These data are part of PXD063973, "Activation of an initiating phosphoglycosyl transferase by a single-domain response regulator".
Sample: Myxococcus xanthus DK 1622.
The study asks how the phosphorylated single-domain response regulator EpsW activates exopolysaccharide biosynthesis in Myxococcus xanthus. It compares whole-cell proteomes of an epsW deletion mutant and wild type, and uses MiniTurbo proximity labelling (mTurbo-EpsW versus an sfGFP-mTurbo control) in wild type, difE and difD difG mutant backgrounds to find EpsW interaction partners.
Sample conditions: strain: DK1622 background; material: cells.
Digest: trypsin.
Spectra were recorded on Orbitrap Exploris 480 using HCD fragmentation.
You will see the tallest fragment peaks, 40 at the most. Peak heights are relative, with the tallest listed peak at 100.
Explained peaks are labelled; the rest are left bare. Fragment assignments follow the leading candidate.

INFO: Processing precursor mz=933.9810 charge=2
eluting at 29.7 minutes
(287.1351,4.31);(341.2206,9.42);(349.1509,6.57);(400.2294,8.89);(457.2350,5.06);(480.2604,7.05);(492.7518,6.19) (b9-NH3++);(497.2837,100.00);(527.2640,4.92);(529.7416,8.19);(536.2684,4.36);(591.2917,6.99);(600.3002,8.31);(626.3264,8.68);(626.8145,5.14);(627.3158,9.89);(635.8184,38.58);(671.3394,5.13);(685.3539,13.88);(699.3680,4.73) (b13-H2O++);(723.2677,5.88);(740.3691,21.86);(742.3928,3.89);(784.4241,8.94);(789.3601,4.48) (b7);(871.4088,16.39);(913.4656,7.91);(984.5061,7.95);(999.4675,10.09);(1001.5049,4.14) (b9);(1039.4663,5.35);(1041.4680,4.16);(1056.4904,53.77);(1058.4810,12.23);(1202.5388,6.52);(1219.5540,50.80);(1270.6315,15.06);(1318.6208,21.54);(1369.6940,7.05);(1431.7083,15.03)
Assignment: FTGRPDDLVALTEAYAK
Assignment confidence: tentative
Further peaks fit a co-eluting peptide: VIQTDNLEASQAVLVYGQMNEPPGAR (3+), giving b3 341.22, y4 400.23, y5 497.28, y6 626.33, b6 671.34, y7 740.37, b7 784.42, y8 871.41, b8 913.47, b9 984.51, y9 999.47, y10 1056.49, y11 1219.55, b12 1270.63, y12 1318.62, b13 1369.69, y13 1431.71